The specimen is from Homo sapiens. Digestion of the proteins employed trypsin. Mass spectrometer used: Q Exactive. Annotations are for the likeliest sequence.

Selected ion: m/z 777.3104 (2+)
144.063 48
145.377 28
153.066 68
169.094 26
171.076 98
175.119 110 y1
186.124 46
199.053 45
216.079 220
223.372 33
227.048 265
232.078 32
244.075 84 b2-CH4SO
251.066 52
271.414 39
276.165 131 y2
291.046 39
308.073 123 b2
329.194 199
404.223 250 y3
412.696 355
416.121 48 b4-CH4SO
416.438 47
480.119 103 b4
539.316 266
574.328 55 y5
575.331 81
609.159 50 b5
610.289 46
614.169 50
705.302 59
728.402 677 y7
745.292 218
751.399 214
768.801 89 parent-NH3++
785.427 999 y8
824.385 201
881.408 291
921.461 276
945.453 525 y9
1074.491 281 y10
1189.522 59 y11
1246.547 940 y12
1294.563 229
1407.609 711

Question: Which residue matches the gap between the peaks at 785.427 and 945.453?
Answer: They sit 160.026 apart, and that matches cysteine (C) with carbamidomethylation (residue mass 160.031).

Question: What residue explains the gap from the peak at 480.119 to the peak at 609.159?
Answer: The peaks are 129.040 apart, matching glutamate (E) with residue mass 129.043.

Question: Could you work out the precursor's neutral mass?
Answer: 1552.606 Da, obtained as 2 × (m/z − 1.00728).

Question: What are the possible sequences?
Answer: C(cam)M(ox)GDEC(cam)GPGGIQTR, 99%

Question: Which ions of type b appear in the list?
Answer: b2, b4 and b5.

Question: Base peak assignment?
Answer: m/z 785.427: y8, the last 8 residues (GPGGIQTR), charge 1+.